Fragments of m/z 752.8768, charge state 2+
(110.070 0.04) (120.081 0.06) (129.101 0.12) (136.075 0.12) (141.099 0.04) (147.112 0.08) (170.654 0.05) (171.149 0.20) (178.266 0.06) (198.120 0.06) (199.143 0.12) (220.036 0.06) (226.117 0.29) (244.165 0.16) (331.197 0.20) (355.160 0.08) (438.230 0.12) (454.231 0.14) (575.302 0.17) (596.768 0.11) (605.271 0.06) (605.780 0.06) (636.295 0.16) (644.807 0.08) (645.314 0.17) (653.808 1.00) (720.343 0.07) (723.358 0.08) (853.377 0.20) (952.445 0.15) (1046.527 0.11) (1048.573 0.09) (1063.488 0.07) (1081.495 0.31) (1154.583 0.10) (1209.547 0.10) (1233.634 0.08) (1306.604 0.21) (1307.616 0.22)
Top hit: VVPQEVYDHYQK (high, 99%)
PTMs: none
Theoretical neutral mass: 1503.7358 Da
Matched intensity: 71%
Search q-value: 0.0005
Observed mass: 1503.739 Da
What each peak is: 110.070 (imm. H); 129.101 (y1-H2O+); 136.075 (imm. Y); 147.112 (y1+); 171.149 (a2+); 199.143 (b2+); 226.117 (internal PQ); 355.160 (internal PQE); 438.230 (y3+); 454.231 (internal VPQE); 575.302 (y4+); 596.768 (y9-NH3++); 605.271 (y9++); 644.807 (y10-H2O++); 653.808 (y10++); 853.377 (y6+); 952.445 (y7+); 1063.488 (y8-H2O+); 1081.495 (y8+); 1209.547 (y9+); 1306.604 (y10+); 1307.616 (y10+ M+1)

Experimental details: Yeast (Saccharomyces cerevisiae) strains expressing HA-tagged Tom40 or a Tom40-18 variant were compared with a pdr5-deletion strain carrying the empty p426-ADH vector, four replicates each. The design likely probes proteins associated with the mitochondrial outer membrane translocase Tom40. Experimental condition: organism: Saccharomyces cerevisiae. Peptides were generated by digestion with trypsin. The peptide ions were fragmented by HCD.